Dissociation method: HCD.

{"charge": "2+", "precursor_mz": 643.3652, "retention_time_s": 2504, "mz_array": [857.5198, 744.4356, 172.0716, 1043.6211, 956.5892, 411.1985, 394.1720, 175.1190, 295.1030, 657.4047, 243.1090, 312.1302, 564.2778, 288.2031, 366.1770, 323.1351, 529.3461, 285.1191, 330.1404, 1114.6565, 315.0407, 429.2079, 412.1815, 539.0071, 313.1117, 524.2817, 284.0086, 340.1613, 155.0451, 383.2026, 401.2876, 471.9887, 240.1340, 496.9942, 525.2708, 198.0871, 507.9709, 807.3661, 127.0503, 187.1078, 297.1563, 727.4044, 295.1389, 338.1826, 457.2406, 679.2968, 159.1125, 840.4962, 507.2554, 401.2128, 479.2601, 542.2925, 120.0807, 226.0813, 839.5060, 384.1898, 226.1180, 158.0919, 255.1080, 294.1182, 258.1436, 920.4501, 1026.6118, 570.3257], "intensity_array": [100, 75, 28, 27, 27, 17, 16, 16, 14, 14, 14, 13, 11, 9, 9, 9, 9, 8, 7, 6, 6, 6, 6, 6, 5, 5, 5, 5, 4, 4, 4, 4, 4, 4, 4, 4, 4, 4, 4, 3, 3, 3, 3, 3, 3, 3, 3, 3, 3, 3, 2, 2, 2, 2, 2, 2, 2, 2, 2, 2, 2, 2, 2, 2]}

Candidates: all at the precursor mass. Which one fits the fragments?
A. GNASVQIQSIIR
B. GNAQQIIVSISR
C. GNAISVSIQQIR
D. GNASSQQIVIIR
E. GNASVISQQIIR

Option: E; peptide: GNASVISQQIIR. Matched b and y ions per candidate: 11 for A, 5 for B, 9 for C, 9 for D and 15 for E.

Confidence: 0.99
Fragment annotation:
155.0451,b2-NH3
158.0919,y1-NH3
159.1125,int SV-CO
172.0716,b2
175.1190,y1
187.1078,int SV
226.0813,b3-NH3
240.1340,int ASV-H2O
243.1090,b3
258.1436,int ASV
288.2031,y2
312.1302,b4-H2O
313.1117,b4-NH3
330.1404,b4
401.2128,a5
401.2876,y3
411.1985,b5-H2O
412.1815,b5-NH3
429.2079,b5
457.2406,int ISQQ
524.2817,b6-H2O
525.2708,b6-NH3
529.3461,y4
542.2925,b6
657.4047,y5
727.4044,y6-NH3
744.4356,y6
839.5060,y7-H2O
840.4962,y7-NH3
857.5198,y7
956.5892,y8
1043.6211,y9
1114.6565,y10